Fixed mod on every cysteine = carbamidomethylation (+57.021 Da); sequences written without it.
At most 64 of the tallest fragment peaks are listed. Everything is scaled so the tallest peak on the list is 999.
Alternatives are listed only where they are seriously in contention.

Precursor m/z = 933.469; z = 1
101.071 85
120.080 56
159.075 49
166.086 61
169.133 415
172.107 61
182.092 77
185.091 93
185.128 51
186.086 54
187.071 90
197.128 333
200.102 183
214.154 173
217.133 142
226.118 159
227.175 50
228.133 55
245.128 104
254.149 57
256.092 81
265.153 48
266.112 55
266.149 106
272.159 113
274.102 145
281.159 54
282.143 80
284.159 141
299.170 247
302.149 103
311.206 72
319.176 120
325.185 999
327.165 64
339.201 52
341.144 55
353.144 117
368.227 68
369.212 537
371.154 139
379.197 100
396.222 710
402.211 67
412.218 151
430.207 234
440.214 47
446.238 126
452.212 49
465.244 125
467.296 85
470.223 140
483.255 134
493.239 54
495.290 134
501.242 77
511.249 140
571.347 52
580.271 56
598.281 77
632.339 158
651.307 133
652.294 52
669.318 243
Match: DASPVQAVF
Posterior probability: 99%
Competing matches: none
Chemical formula: C42H64N10O14 | Monoisotopic mass: 932.4603 Da | Explained intensity: 19% | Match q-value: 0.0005 | Measured neutral mass: 932.462 Da | Order not fixed by the main ion series: D1-A2
Interpreted peaks:
101.071 85 imm(Q)
120.080 56 imm(F)
159.075 49 a2
166.086 61 y1
169.133 415 unassigned
172.107 61 unassigned
182.092 77 unassigned
185.091 93 unassigned
185.128 51 unassigned
186.086 54 unassigned
187.071 90 b2
197.128 333 unassigned
200.102 183 unassigned
214.154 173 unassigned
217.133 142 unassigned
226.118 159 unassigned
227.175 50 unassigned
228.133 55 unassigned
245.128 104 unassigned
254.149 57 unassigned
256.092 81 unassigned
265.153 48 y2
266.112 55 unassigned
266.149 106 unassigned
272.159 113 unassigned
274.102 145 b3
281.159 54 unassigned
282.143 80 unassigned
284.159 141 unassigned
299.170 247 unassigned
302.149 103 unassigned
311.206 72 unassigned
319.176 120 unassigned
325.185 999 unassigned
327.165 64 unassigned
339.201 52 unassigned
341.144 55 unassigned
353.144 117 b4-H2O
368.227 68 unassigned
369.212 537 unassigned
371.154 139 b4
379.197 100 unassigned
396.222 710 unassigned
402.211 67 unassigned
412.218 151 unassigned
430.207 234 unassigned
440.214 47 unassigned
446.238 126 y4-H2O
452.212 49 b5-H2O
465.244 125 unassigned
467.296 85 unassigned
470.223 140 b5
483.255 134 unassigned
493.239 54 unassigned
495.290 134 unassigned
501.242 77 unassigned
511.249 140 unassigned
571.347 52 unassigned
580.271 56 b6-H2O
598.281 77 b6
632.339 158 unassigned
651.307 133 b7-H2O
652.294 52 b7-NH3
669.318 243 b7

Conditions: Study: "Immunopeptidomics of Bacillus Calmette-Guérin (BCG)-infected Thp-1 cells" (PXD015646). PMA-differentiated THP-1 cells infected with BCG-GFP; lysis, immunoprecipitation with W6/32 (HLA class I), acid elution, RP-HPLC cleanup into two pooled fractions (odd/even); nanoLC-MS/MS on Orbitrap Fusion Lumos, HCD, searched with no enzyme specificity. Sample details: organism: Homo sapiens infected with Mycobacterium bovis BCG; strain: THP-1; material: macrophage-like cells (PMA-differentiated); treatment: infection with BCG-GFP; extract: HLA class I-bound peptides (W6/32 immunoprecipitation); fraction: pooled odd HPLC fractions. No digest: the peptides were measured without adding a protease. MS/MS acquired on Orbitrap Fusion Lumos.